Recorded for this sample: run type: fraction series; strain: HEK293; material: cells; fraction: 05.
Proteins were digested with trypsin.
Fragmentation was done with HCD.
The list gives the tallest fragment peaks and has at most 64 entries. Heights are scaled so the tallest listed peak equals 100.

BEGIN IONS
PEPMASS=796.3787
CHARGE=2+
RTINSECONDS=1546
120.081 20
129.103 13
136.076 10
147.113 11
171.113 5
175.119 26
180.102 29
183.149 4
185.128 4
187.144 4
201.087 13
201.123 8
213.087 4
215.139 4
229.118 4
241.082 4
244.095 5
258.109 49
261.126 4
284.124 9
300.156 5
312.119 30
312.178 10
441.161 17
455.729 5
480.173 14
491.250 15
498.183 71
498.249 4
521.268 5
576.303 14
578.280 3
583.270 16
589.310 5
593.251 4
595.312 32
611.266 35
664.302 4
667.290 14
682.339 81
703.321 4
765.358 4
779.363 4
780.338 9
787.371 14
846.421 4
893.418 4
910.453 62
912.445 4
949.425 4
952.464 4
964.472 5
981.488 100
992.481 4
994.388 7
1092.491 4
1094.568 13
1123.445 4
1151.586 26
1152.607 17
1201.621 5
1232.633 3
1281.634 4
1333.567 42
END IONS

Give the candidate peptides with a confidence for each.
[Gln->pyro-Glu]-QEAEGLALDSPWHR
Conf.: secure, 99%
Next best: -

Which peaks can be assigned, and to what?
ion	m/z
internal GL	171.113
y1	175.119
internal LA	185.128
internal EA	201.087
internal LD-CO	201.123
a2	213.087
internal LD	229.118
b2	241.082
internal AEG	258.109
a3	284.124
internal EGL	300.156
b3	312.119
y2	312.178
b4	441.161
y7²⁺	455.729
b5-H2O	480.173
y8²⁺	491.250
b5	498.183
y10²⁺	576.303
y4-NH3	578.280
a6	583.270
b6-H2O	593.251
y4	595.312
b6	611.266
y5	682.339
y6-H2O	779.363
y6-NH3	780.338
parent-H2O²⁺	787.371
y7-NH3	893.418
y7	910.453
y8-NH3	964.472
y8	981.488
y9	1094.568
y10	1151.586

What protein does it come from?
Zinc finger protein 444 (ZNF444, Q8N0Y2), residues 9 to 22.